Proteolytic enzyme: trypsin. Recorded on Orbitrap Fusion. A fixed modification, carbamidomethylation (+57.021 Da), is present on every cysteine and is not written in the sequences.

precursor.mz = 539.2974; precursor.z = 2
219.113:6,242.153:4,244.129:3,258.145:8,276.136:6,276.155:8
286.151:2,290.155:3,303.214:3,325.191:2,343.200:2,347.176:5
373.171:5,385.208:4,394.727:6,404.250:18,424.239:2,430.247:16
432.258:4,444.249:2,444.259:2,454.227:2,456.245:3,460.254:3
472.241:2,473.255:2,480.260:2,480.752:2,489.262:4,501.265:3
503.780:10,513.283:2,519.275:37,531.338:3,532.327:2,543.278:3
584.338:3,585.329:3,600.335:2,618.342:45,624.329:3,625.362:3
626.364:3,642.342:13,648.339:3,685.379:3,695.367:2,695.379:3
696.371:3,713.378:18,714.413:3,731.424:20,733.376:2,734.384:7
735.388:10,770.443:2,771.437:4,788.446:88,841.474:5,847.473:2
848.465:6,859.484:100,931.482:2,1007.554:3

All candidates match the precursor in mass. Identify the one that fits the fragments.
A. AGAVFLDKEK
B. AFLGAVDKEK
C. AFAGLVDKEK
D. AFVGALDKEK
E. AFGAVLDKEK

C. Match counts for b and y ions: 5 for A, 10 for B, 13 for C, 8 for D and 11 for E.

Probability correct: 99%
Fragment matches: 859.484 -> y8, 788.446 -> y7, 618.342 -> y5, 519.275 -> y4, 731.424 -> y6, 404.250 -> y3, 430.247 -> y8++, 503.780 -> y9++, 276.155 -> y2, 258.145 -> y2-H2O, 219.113 -> b2, 394.727 -> y7++, 841.474 -> y8-H2O, 373.171 -> internal DKE, 432.258 -> a5, 385.208 -> internal GLVD, 244.129 -> internal DK, 501.265 -> y4-H2O, 460.254 -> b5, 472.241 -> internal VDKE, 931.482 -> b9, 600.335 -> y5-H2O, 770.443 -> y7-H2O